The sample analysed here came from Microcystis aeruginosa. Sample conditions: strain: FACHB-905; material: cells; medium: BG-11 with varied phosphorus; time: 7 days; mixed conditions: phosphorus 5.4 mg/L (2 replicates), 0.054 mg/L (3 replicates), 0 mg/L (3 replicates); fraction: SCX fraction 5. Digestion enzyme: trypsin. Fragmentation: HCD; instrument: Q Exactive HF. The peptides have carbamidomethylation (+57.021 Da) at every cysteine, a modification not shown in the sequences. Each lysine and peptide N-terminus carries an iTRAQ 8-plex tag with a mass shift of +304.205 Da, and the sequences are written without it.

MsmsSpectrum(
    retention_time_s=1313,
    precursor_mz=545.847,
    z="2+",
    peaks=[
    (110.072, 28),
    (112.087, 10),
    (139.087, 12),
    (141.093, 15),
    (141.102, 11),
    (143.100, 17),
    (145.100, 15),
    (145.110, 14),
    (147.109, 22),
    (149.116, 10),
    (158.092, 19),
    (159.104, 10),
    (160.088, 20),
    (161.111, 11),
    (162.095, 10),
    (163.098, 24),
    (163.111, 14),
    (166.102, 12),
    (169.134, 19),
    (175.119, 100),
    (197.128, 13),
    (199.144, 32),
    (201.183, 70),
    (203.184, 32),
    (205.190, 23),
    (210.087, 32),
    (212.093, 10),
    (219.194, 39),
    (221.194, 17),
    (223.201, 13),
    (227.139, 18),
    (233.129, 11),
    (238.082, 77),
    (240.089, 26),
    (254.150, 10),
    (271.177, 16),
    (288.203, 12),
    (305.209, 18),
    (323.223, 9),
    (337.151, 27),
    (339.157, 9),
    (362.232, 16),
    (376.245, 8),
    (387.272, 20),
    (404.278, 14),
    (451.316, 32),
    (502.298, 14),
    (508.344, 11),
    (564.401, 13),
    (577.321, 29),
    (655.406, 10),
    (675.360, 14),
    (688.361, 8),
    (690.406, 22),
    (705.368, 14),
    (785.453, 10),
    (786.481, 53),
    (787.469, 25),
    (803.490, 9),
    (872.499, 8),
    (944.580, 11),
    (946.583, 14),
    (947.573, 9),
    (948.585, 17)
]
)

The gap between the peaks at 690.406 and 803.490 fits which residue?
Subtraction gives 113.084, which matches the residue mass of leucine or isoleucine (L/I) (113.084).

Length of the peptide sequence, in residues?
It has 7 residues.

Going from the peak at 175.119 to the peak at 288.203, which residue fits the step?
Subtraction gives 113.084, which matches the residue mass of leucine or isoleucine (L/I) (113.084).

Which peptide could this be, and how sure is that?
GTNILLR
Conf.: 98%
Runners-up: n/a

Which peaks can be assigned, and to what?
{"y1": 175.119, "y2": 288.203, "b1": 362.232, "b3": 577.321, "b4": 690.406, "b5": 803.490, "y1-NH3": 158.092, "y2-NH3": 271.177, "immonium R-NH3": 112.087}

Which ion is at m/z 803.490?
The peak at m/z 803.490 belongs to b5, i.e. the first 5 residues (GTNIL), charge 1+.